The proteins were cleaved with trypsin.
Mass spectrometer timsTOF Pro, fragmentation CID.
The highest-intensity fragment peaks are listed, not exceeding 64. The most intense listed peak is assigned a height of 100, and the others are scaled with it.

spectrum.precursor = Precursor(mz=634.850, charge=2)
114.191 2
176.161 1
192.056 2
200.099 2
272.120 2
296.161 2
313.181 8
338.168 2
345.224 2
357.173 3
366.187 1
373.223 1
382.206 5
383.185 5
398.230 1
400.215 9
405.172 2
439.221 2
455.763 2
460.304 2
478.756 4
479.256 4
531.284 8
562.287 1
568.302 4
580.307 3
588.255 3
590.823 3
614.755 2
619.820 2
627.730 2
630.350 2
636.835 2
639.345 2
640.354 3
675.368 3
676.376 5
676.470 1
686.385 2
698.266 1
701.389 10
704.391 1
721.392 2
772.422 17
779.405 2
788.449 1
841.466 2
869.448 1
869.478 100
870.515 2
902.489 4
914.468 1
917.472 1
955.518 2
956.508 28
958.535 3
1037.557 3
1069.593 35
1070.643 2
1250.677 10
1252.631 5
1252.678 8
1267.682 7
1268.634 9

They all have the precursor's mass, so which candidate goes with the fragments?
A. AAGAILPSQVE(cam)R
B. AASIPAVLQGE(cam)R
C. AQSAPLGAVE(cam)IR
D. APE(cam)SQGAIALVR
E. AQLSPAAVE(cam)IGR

The peptide is AQLSPAAVE(cam)IGR (E). How many b and y ions does each candidate match? 2 for A, 0 for B, 4 for C, 0 for D and 15 for E.

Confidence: probable, 90%
Ion assignments: 200.10 -> b2, 296.16 -> b3-NH3, 313.18 -> b3, 345.22 -> y3, 357.17 -> AVE(cam) internal, 382.21 -> b4-H2O, 383.19 -> b4-NH3, 400.22 -> b4, 478.76 -> y9²⁺, 479.26 -> b5-H2O, 531.28 -> y4, 568.30 -> b6, 590.82 -> y11-NH3²⁺, 630.35 -> y5, 639.35 -> b7, 701.39 -> y6, 721.39 -> b8-NH3, 772.42 -> y7, 869.48 -> y8, 956.51 -> y9, 1037.56 -> b10, 1069.59 -> y10